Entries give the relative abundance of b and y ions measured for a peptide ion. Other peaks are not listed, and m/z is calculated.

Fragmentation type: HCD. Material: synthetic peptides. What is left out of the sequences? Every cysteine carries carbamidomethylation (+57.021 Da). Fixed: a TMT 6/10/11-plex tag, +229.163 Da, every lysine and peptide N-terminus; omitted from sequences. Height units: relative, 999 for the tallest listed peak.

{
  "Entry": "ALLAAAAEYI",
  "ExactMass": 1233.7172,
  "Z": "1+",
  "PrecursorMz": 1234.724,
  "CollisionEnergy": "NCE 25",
  "peak_mz": [301.207, 414.291, 527.375, 598.413, 669.450, 740.487, 811.524, 821.440, 934.524, 940.567, 1103.630],
  "I": [60, 140, 320, 440, 589, 729, 689, 20, 10, 999, 599],
  "assignment": ["b1", "b2", "b3", "b4", "b5", "b6", "b7", "y8", "y9", "b8", "b9"]
}

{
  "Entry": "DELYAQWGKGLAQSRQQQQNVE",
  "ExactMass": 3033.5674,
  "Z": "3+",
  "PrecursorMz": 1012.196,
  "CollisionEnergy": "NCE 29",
  "peak_mz": [345.197, 474.240, 587.324, 750.387, 775.424, 821.424, 860.477, 949.483, 950.514],
  "I": [999, 999, 666, 666, 666, 333, 333, 666, 666],
  "assignment": ["b1", "b2", "b3", "b4", "b9^2", "b5", "b11^2", "b6", "y15^2"]
}

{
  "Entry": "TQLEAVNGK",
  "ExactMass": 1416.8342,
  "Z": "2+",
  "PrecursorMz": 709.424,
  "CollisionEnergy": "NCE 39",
  "peak_mz": [331.218, 376.276, 433.297, 459.276, 547.340, 572.361, 646.409, 701.403, 717.446, 772.440, 846.488, 871.509, 959.572, 985.552, 1042.573, 1087.631],
  "I": [599, 220, 490, 799, 779, 410, 350, 999, 529, 649, 360, 350, 210, 170, 40, 120],
  "assignment": ["b1", "y1", "y2", "b2", "y3", "b3", "y4", "b4", "y5", "b5", "y6", "b6", "y7", "b7", "b8", "y8"]
}

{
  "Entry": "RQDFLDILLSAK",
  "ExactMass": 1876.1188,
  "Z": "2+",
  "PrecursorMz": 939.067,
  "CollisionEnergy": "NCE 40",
  "peak_mz": [376.276, 386.271, 447.313, 502.772, 514.330, 534.345, 559.314, 615.856, 629.357, 647.429, 672.398, 715.914, 760.513, 776.425, 873.597, 889.509, 1004.536, 1117.620, 1230.704, 1248.776, 1343.788, 1363.803, 1430.820, 1491.862, 1501.858],
  "I": [460, 290, 270, 250, 80, 420, 60, 60, 769, 260, 10, 10, 140, 90, 280, 120, 999, 70, 80, 90, 40, 20, 20, 10, 20],
  "assignment": ["y1", "b1", "y2", "b6^2", "b2", "y3", "b7^2", "b8^2", "b3", "y4", "b9^2", "b10^2", "y5", "b4", "y6", "b5", "b6", "b7", "b8", "y9", "b9", "y10", "b10", "y11", "b11"]
}

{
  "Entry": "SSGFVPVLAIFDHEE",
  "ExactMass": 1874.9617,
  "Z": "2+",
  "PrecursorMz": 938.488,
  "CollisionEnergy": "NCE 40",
  "peak_mz": [277.103, 317.202, 404.234, 414.162, 461.256, 529.189, 608.324, 676.257, 707.393, 789.341, 804.445, 860.378, 903.514, 1016.598, 1087.635, 1200.719, 1462.814],
  "I": [10, 90, 60, 270, 180, 110, 809, 50, 999, 20, 60, 10, 290, 90, 90, 10, 10],
  "assignment": ["y2", "b1", "b2", "y3", "b3", "y4", "b4", "y5", "b5", "y6", "b6", "y7", "b7", "b8", "b9", "b10", "b12"]
}

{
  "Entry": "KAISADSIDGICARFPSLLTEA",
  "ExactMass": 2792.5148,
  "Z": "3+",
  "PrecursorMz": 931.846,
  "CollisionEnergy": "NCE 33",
  "peak_mz": [219.098, 294.218, 320.145, 329.736, 386.278, 429.794, 465.313, 522.826, 566.342, 587.428, 622.884, 680.398, 708.909, 730.398, 765.451, 845.466, 959.035, 1032.569, 1033.568, 1044.645, 1104.605, 1124.612, 1131.677, 1181.154, 1237.696, 1264.635, 1288.220, 1359.788, 1434.741, 1549.768],
  "I": [100, 50, 200, 100, 200, 125, 125, 999, 599, 75, 300, 899, 524, 50, 225, 75, 175, 125, 75, 125, 100, 275, 75, 400, 375, 175, 75, 125, 175, 75],
  "assignment": ["y2", "b1^2", "y3", "b2^2", "b3^2", "b4^2", "b5^2", "b6^2", "b7^2", "b1", "b8^2", "b9^2", "b10^2", "y7", "b11^2", "b12^2", "b14^2", "b15^2", "y9", "b6", "y10", "b17^2", "b7", "b18^2", "b19^2", "y11", "b20^2", "b9", "y13", "y14"]
}

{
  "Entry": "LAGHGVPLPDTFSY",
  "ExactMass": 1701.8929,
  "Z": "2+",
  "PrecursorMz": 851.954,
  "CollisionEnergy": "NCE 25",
  "peak_mz": [182.081, 269.113, 343.254, 416.182, 431.261, 487.803, 517.229, 536.329, 593.843, 608.372, 644.367, 665.393, 717.901, 729.309, 761.417, 764.462, 939.446, 974.598, 1038.514, 1095.536, 1186.678, 1287.726],
  "I": [10, 40, 30, 20, 20, 190, 20, 20, 160, 90, 240, 120, 250, 519, 290, 999, 490, 659, 20, 30, 40, 20],
  "assignment": ["y1", "y2", "b1", "y3", "b7^2", "b8^2", "y4", "b9^2", "b10^2", "b4", "b11^2", "b5", "b12^2", "y6", "b13^2", "b6", "y8", "b8", "y9", "y10", "b10", "b11"]
}

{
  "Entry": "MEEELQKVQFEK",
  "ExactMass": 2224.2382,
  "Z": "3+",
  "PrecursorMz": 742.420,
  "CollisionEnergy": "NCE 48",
  "peak_mz": [361.211, 376.276, 490.253, 505.318, 619.296, 652.387, 673.873, 723.407, 748.339, 780.445, 861.423, 879.514, 925.492, 989.481],
  "I": [619, 839, 699, 260, 699, 260, 130, 40, 999, 150, 360, 140, 30, 280],
  "assignment": ["b1", "y1", "b2", "y2", "b3", "y3", "b7^2", "b8^2", "b4", "y4", "b5", "y5", "b11^2", "b6"]
}

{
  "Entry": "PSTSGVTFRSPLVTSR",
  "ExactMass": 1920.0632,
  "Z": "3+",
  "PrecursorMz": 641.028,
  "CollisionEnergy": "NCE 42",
  "peak_mz": [175.119, 262.151, 336.706, 363.199, 414.255, 458.272, 462.267, 515.303, 531.806, 575.351, 581.825, 582.330, 602.335, 625.341, 659.356, 672.404, 673.867, 703.891, 730.409, 754.415, 758.425, 759.436, 779.943, 797.931, 830.467, 859.472, 873.983, 1006.541, 1346.727],
  "I": [999, 200, 60, 220, 130, 20, 210, 140, 40, 120, 190, 130, 170, 140, 679, 519, 40, 70, 440, 40, 330, 480, 100, 70, 40, 190, 140, 30, 20],
  "assignment": ["y1", "y2", "y6^2", "y3", "b2", "y8^2", "y4", "b3", "y9^2", "y5", "b9^2", "y10^2", "b4", "b10^2", "b5", "y6", "b11^2", "y13^2", "b12^2", "y14^2", "b6", "y7", "b13^2", "y15^2", "b14^2", "b7", "b15^2", "b8", "b11"]
}

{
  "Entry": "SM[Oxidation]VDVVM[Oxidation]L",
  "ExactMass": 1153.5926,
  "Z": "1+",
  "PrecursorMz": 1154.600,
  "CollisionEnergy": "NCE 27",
  "peak_mz": [279.137, 317.202, 378.206, 464.238, 563.306, 678.333, 691.370, 777.401, 838.405, 876.470, 1023.505],
  "I": [30, 70, 20, 130, 240, 689, 10, 769, 10, 999, 280],
  "assignment": ["y2", "b1", "y3", "b2", "b3", "b4", "y6", "b5", "y7", "b6", "b7"]
}

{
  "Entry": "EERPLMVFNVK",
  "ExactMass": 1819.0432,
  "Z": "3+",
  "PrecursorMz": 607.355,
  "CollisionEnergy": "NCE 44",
  "peak_mz": [322.682, 359.213, 371.208, 376.276, 427.750, 475.344, 488.255, 493.271, 542.805, 589.387, 616.339, 644.357, 666.905, 673.360, 722.895, 731.426, 736.456, 835.524, 854.493, 966.564, 985.534, 1084.602, 1176.701, 1231.671, 1345.714],
  "I": [170, 340, 50, 999, 120, 360, 270, 240, 150, 390, 180, 80, 40, 240, 40, 80, 310, 110, 30, 40, 70, 40, 60, 40, 60],
  "assignment": ["b3^2", "b1", "b4^2", "y1", "b5^2", "y2", "b2", "b6^2", "b7^2", "y3", "b8^2", "b3", "y9^2", "b9^2", "b10^2", "y10^2", "y4", "y5", "b5", "y6", "b6", "b7", "y8", "b8", "b9"]
}